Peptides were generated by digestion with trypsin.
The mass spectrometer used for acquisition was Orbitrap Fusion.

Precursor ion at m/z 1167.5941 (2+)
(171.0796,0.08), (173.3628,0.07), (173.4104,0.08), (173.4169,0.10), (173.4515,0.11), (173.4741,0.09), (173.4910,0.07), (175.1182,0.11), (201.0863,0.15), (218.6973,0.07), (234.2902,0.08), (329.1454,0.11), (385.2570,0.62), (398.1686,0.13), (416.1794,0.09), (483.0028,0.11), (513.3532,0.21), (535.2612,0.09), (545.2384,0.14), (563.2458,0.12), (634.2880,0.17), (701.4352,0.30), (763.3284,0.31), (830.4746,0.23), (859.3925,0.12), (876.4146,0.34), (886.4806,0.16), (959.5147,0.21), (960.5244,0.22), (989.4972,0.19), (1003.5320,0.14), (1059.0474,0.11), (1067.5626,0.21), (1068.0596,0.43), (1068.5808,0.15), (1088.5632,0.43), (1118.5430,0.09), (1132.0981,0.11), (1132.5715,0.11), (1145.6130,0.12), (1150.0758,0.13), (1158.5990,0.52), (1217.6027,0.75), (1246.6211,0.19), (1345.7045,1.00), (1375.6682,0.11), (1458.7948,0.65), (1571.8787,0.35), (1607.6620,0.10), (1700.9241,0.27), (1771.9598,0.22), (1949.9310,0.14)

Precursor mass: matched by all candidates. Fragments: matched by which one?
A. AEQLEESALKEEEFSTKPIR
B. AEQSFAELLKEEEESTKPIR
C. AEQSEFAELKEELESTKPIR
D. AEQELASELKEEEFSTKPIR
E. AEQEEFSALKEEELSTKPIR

Choice B, AEQSFAELLKEEEESTKPIR. Series b and y, matched ions: 10 for A, 28 for B, 14 for C, 10 for D and 10 for E.

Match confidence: confident, 99%
Peak identities:
175.1182,y1
201.0863,b2
329.1454,b3
385.2570,y3
398.1686,b4-18
416.1794,b4
513.3532,y4
545.2384,b5-18
563.2458,b5
634.2880,b6
701.4352,y6
763.3284,b7
830.4746,y7
859.3925,b8-17
876.4146,b8
886.4806,y15^2
959.5147,y8
960.5244,y8 isotope
989.4972,b9
1003.5320,y17^2
1059.0474,y18-17^2
1067.5626,y18^2
1068.0596,y18^2 isotope
1088.5632,y9
1132.0981,y19^2
1158.5990,parent-18^2
1217.6027,y10
1246.6211,b11
1345.7045,y11
1375.6682,b12
1458.7948,y12
1571.8787,y13
1700.9241,y14
1771.9598,y15
1949.9310,b17